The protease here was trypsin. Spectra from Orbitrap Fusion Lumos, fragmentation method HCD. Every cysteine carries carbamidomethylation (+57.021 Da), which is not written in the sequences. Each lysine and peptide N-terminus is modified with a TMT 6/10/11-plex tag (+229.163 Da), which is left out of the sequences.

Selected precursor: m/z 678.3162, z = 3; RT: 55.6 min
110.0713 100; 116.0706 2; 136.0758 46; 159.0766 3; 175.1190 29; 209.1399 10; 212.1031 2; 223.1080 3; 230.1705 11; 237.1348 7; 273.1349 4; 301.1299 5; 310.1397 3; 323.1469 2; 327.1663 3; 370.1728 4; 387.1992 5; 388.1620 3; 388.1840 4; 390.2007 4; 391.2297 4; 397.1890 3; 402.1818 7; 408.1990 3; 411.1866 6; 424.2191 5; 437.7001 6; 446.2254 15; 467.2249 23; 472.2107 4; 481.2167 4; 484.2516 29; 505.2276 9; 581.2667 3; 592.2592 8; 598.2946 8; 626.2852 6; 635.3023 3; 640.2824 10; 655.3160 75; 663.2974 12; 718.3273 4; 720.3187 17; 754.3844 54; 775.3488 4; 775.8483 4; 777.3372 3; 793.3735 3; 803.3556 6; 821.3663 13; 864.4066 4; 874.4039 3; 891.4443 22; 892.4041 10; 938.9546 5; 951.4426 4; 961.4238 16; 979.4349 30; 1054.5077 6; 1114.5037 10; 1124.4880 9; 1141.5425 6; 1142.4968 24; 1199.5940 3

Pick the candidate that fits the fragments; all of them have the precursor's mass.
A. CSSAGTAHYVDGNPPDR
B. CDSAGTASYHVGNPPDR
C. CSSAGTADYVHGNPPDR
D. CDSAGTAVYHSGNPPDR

B
Matching the b and y ions to the spectrum gives 11 for A, 22 for B, 16 for C and 15 for D.

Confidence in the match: 99%
Ion assignments: H immonium = 110.0713 | Y immonium = 136.0758 | int(SA) = 159.0766 | y1 = 175.1190 | int(HV-CO) = 209.1399 | int(NP) = 212.1031 | tag ion = 230.1705 | int(HV) = 237.1348 | int(YH-CO) = 273.1349 | int(YH) = 301.1299 | int(PPD) = 310.1397 | y3-NH3 = 370.1728 | y3 = 387.1992 | int(SYH) = 388.1620 | b1 = 390.2007 | int(HVGN) = 408.1990 | y8++ = 446.2254 | y4-NH3 = 467.2249 | y4 = 484.2516 | b2 = 505.2276 | y5-NH3 = 581.2667 | b3 = 592.2592 | y5 = 598.2946 | a4 = 635.3023 | b10++ = 640.2824 | y6 = 655.3160 | b4 = 663.2974 | b12++ = 718.3273 | b5 = 720.3187 | y7 = 754.3844 | b13++ = 775.3488 | b13++ M+1 = 775.8483 | a6 = 793.3735 | b6-H2O = 803.3556 | b6 = 821.3663 | a7 = 864.4066 | y8 = 891.4443 | b7 = 892.4041 | a8 = 951.4426 | b8-H2O = 961.4238 | b8 = 979.4349 | y9 = 1054.5077 | a9 = 1114.5037 | b9-H2O = 1124.4880 | y10 = 1141.5425 | b9 = 1142.4968